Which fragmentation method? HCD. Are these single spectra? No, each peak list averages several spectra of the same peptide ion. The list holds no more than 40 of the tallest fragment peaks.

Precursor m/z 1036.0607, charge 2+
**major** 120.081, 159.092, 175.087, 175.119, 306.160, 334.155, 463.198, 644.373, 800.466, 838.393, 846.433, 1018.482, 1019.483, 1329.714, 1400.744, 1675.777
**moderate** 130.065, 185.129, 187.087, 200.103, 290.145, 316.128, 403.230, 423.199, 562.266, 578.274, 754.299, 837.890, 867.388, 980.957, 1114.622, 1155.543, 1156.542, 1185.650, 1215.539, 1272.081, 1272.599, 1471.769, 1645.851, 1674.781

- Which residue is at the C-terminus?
  Residue: arginine (R).

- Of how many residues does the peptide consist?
  Residues: 21.

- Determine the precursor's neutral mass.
  2070.107 Da, from (m/z − 1.00728) × 2.

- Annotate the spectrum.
  175.119 [y1+], 290.145 [y2+], 403.230 [y3+], 644.373 [y5+], 800.466 [y7+], 1114.622 [y10+], 1185.650 [y11+], 1329.714 [y13+], 1400.744 [y14+], 1645.851 [y17+], 185.129 [b2+], 200.103 [internal-AAG]

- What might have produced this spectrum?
  1) LALQSSAAGSATNVGVQILDR (confident, 99%)

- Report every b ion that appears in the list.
  b2.

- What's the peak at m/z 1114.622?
  The signal at m/z 1114.622 corresponds to y10+, namely the last 10 residues (TNVGVQILDR), charge 1+.